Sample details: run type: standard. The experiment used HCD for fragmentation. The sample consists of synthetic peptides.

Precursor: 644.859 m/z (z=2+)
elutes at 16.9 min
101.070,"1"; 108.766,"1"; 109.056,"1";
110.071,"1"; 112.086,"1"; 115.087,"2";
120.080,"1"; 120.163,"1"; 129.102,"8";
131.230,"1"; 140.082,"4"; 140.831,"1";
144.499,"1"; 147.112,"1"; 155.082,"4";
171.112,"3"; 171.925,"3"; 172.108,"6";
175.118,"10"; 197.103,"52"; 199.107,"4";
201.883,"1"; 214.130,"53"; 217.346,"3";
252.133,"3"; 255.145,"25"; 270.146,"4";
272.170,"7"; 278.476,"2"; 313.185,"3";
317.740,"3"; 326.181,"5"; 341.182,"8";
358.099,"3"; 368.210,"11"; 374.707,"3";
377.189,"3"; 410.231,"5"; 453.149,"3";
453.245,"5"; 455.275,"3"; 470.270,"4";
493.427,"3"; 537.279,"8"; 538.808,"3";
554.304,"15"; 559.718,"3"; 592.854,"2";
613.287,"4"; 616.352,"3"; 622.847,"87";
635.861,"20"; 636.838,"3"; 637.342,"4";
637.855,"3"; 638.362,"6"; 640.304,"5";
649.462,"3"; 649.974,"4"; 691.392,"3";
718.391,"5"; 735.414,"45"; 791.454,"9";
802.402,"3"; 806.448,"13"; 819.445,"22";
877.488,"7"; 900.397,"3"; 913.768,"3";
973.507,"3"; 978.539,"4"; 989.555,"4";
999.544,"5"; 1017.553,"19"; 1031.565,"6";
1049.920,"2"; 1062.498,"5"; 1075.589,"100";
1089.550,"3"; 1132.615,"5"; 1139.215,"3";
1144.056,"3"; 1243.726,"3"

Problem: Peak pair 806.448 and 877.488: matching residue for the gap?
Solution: Gap: 71.040 | Match: alanine (A) | Residue mass: 71.037

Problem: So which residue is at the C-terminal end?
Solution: R, arginine.

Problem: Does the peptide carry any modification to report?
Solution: No modification to report.

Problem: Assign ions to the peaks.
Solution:
y11 1075.589
b2 214.130
b2-17 197.103
y7 735.414
y2-17 255.145
b9 819.445
p-18(2+) 635.861
b11 1017.553
b6 554.304
y8 806.448
y7(2+) 368.210
y1 175.118
a9 791.454
PTAA internal 341.182
b6-17 537.279
y9 877.488
y2 272.170
y6 638.362
b7(2+) 326.181
y7-17 718.391
y4-17 453.245
b11-18 999.544
b9(2+) 410.231
PT internal 199.107
y10 978.539
a11 989.555
PTA internal 270.146
y4 470.270
PT-28 internal 171.112
PTA-18 internal 252.133
b8(2+) 374.707
y12(2+) 616.352
imm. R-17 112.086

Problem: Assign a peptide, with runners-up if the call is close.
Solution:
- GRPTAAPPAPTPR: near certain, 99%

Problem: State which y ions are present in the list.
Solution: y1, y2, y4, y6, y7, y8, y9, y10, y11 and y12.

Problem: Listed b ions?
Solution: b2, b6, b7, b8, b9 and b11.

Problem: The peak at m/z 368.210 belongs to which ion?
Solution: The signal at m/z 368.210 is annotated y7(2+): the last 7 residues (PPAPTPR), charge 2+.